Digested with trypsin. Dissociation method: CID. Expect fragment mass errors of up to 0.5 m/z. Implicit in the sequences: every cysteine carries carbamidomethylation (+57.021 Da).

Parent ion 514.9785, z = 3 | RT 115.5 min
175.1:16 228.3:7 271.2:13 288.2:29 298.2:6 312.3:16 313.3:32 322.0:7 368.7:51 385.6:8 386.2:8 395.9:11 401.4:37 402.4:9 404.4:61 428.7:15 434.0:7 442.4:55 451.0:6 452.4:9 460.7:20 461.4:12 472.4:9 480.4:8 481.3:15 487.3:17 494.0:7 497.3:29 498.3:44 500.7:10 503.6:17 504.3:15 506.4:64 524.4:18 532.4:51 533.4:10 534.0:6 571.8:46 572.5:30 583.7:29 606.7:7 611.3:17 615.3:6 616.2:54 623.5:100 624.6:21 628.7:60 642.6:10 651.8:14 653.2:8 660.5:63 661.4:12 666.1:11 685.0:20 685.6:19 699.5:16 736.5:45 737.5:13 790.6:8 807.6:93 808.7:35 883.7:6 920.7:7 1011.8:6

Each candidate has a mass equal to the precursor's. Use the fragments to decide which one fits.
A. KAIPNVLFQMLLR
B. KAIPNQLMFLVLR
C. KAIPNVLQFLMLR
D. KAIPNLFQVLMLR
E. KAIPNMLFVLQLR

Option A: KAIPNVLFQMLLR. In terms of matched b and y ions, the counts are 23 for A, 8 for B, 18 for C, 10 for D and 7 for E.

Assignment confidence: very high, 99%
Assignments: y1 at 175.1; y2 at 288.2; b6²⁺ at 312.3; b3 at 313.3; b7²⁺ at 368.7; y3 at 401.4; y3 13C at 402.4; y6²⁺ at 404.4; b8²⁺ at 442.4; y7²⁺ at 460.7; b9-H2O²⁺ at 497.3; b9²⁺ or b5-H2O at 506.4; b5 at 524.4; y4 at 532.4; y4 13C at 533.4; b10²⁺ at 571.8; y10²⁺ at 616.2; b6 at 623.5; b6 13C at 624.6; b11²⁺ at 628.7; y5 at 660.5; y5 13C at 661.4; b12²⁺ at 685.0; b7 at 736.5; b7 13C at 737.5; y6 at 807.6; y6 13C at 808.7; b8 at 883.7; y7 at 920.7; b9 at 1011.8